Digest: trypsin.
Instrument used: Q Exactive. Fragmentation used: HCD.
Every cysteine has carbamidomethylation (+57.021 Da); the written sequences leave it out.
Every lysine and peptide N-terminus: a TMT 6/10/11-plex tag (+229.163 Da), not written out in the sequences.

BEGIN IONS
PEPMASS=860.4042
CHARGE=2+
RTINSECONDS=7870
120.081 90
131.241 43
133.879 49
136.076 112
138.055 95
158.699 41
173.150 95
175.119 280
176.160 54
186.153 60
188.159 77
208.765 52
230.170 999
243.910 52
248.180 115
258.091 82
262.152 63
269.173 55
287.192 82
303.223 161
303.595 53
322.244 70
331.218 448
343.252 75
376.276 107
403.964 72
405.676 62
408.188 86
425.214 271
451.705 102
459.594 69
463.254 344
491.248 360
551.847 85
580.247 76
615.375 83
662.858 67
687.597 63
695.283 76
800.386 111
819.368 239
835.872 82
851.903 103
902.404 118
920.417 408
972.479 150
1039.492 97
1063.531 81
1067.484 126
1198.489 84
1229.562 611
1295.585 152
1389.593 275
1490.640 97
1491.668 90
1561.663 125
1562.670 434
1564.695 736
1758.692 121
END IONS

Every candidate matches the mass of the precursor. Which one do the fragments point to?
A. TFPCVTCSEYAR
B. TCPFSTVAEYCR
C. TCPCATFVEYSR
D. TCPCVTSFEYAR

Candidate C.

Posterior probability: 99%
Marked peaks: 120.081 = imm(F), 136.076 = imm(Y), 175.119 = y1, 230.170 = cleaved tag, 258.091 = internal-CP, 262.152 = y2, 303.223 = a1, 331.218 = b1, 408.188 = y3-NH3, 425.214 = y3, 463.254 = a2, 491.248 = b2, 800.386 = y6, 819.368 = b5, 902.404 = b6-H2O, 920.417 = b6, 972.479 = y8, 1039.492 = a7, 1067.484 = b7, 1229.562 = y10, 1295.585 = b9, 1389.593 = y11